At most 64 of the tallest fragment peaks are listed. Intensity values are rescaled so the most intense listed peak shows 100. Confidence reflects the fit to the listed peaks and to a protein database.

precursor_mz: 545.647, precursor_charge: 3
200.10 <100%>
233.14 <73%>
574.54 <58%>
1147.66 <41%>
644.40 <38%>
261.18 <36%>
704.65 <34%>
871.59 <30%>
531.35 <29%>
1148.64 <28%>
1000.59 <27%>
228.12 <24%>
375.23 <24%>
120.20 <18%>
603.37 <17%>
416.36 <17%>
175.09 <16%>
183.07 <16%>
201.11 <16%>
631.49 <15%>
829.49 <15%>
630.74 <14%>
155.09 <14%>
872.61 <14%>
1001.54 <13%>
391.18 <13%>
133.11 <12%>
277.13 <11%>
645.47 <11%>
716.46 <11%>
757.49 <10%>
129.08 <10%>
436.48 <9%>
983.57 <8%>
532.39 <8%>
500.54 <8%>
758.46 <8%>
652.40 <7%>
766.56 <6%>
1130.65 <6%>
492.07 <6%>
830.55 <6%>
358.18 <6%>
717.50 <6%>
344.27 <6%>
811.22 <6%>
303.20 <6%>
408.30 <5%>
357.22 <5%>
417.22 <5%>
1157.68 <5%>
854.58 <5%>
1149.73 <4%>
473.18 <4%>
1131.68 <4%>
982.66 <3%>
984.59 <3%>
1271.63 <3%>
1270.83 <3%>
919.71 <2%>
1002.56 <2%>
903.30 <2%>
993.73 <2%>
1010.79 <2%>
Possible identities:
1) NLFIFENLIDLKR | very strong
PTMs: none; Chemical formula: C77H123N19O20; Monoisotopic mass: 1633.9192 Da; Explained intensity: 64%; Backbone bonds with an ion: 11 of 12; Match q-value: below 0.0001; Protein match: DNA-dependent protein kinase catalytic subunit (Prkdc, P97313); Position in protein: 1971-1983; Protein's organism: Mus musculus; Residues whose order the peaks leave open: N1-L2
Fragment matches: 200.10 [a2], 574.54 [y9++], 1147.66 [y9], 644.40 [y5], 704.65 [y11++], 871.59 [y7], 531.35 [y4], 1148.64 [y9 isotope], 1000.59 [y8], 228.12 [b2], 375.23 [b3], 120.20 [imm F], 416.36 [y3], 175.09 [y1], 630.74 [y10++], 872.61 [y7 isotope], 1001.54 [y8 isotope], 645.47 [y5 isotope], 757.49 [y6], 436.48 [y7++], 983.57 [y8-NH3], 532.39 [y4 isotope], 1130.65 [y9-NH3], 358.18 [b3-NH3], 303.20 [y2], 357.22 [b3-H2O], 417.22 [y3 isotope], 854.58 [y7-NH3], 1131.68 [y9-NH3 isotope], 982.66 [y8-H2O], 984.59 [y8-NH3 isotope]

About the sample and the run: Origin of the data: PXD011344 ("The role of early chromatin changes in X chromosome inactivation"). This one is from Mus musculus. Digest: trypsin. Instrument used: Orbitrap Fusion. Fragmentation used: HCD. Fragments were measured at unit resolution, so match them within 0.5 m/z.